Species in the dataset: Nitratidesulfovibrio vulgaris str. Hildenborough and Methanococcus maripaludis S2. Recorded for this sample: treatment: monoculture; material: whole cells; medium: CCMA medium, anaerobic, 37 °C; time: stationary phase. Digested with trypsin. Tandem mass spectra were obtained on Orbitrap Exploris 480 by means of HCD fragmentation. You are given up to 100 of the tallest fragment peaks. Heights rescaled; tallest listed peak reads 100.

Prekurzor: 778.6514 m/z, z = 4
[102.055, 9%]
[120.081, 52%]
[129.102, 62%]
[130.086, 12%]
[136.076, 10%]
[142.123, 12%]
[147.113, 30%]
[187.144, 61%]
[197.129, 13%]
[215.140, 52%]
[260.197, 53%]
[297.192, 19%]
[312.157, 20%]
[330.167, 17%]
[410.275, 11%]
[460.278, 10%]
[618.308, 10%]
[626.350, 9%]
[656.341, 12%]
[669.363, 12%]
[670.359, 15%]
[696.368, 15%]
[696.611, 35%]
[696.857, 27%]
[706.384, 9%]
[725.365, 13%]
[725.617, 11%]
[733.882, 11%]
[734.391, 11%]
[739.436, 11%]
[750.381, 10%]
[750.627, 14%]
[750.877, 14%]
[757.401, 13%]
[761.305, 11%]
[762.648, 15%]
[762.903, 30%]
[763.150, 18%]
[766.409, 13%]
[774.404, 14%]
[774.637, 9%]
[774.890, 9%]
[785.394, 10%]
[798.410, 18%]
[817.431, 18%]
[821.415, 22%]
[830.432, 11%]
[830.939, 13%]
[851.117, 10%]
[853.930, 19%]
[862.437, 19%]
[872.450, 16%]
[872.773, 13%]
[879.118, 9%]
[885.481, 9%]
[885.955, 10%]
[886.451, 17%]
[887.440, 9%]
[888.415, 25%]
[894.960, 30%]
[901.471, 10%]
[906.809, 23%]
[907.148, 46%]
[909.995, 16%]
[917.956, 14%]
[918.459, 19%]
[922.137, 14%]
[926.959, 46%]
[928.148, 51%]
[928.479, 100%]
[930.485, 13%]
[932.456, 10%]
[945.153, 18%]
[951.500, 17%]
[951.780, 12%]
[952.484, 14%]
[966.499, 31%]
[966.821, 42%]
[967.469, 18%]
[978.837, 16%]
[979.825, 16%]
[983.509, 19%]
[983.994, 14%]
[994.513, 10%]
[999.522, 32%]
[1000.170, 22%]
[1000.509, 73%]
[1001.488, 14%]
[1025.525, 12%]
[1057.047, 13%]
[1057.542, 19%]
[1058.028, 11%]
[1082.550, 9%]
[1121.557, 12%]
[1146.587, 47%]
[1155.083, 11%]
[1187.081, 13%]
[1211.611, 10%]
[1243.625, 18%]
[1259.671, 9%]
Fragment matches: 102.055: E immonium | 120.081: F immonium | 129.102: y(1)-H2O | 130.086: y(1)-NH3 | 147.113: y(1) | 187.144: a(2) | 197.129: b(2)-H2O | 215.140: b(2) | 260.197: y(2) | 297.192: int(PAK) | 312.157: b(3)-H2O | 330.167: b(3) | 410.275: int(PAKL) | 460.278: y(4) | 618.308: y(15)+++ | 626.350: b(6) | 669.363: y(11)++ | 670.359: int(PAKLME) | 706.384: y(6) | 725.365: y(12)-NH3++ | 733.882: y(12)++ | 739.436: b(7) | 750.381: b(13)-NH3++ | 750.877: b(13)-NH3++ isotope | 762.648: precursor-CH4SO++++ | 762.903: precursor-CH4SO++++ isotope | 763.150: precursor-CH4SO++++ 2nd isotope | 766.409: y(13)-CH4SO++ | 774.404: precursor-NH3++++ | 798.410: y(13)++ | 821.415: y(7) | 853.930: y(14)-NH3++ | 862.437: y(14)++ | 894.960: y(15)-CH4SO++ | 917.956: y(15)-H2O++ | 918.459: y(15)-H2O++ isotope | 926.959: y(15)++ | 928.148: y(23)+++ | 928.479: y(23)+++ isotope | 951.500: y(16)-CH4SO++ | 966.499: y(24)+++ | 983.509: y(16)++ | 999.522: b(9) | 1000.170: y(25)+++ | 1000.509: y(25)+++ isotope | 1057.047: y(17)++ | 1057.542: y(17)++ isotope | 1121.557: y(18)++ | 1146.587: b(10) | 1155.083: y(19)-CH4SO++ | 1187.081: y(19)++ | 1243.625: y(20)++ | 1259.671: b(11)
Best candidate: ITDPAKLMEFIEQEEKM[+15.9949]LKDM[+15.9949]VAEIK, probability 99%
Modified residues: oxidation on M17 and oxidation on M21 | Chemical formula: C136H227N31O45S3 | Precursor mass error: +5.6 ppm | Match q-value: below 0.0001 | Stretches of unproven order: P4-K6, K16-K19, M21-V22, A23-E24